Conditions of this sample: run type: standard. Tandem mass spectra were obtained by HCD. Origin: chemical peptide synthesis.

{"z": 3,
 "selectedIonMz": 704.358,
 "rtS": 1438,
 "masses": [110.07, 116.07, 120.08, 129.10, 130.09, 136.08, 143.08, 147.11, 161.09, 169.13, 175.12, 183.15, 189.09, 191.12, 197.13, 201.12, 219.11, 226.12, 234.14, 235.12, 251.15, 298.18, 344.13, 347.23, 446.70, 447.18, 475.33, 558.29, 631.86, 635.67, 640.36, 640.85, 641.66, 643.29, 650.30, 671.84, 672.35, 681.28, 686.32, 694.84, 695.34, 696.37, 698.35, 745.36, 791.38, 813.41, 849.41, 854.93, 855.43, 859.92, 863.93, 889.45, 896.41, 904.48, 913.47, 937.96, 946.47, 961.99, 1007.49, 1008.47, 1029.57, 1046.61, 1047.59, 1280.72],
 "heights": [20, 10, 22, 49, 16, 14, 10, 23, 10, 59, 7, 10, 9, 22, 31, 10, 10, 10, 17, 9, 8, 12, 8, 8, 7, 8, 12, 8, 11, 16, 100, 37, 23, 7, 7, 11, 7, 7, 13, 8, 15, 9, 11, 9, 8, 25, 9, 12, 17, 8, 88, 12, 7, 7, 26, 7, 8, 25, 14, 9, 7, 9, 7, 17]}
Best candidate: STPVTSEEPHTNIQDKLSK, probability 0.99
Formula: C89H147N25O34 | Explained intensity: 47%
What each peak is: immonium H at 110.07, y1-H2O at 129.10, y1-NH3 at 130.09, y1 at 147.11, a2 at 161.09, b2 at 189.09, y2 at 234.14, int(TPV) at 298.18, y3 at 347.23, y4 at 475.33, y11-H2O++ at 631.86, y11++ at 640.85, y17+++ at 641.66, int(PVTSEE) at 643.29, y12-H2O++ at 696.37, precursor-H2O+++ at 698.35, y14++ at 813.41, y15-H2O++ at 854.93, y15-NH3++ at 855.43, y15++ at 863.93, y16-H2O++ at 904.48, y16++ at 913.47, y17++ at 961.99, y9-NH3 at 1029.57, y11 at 1280.72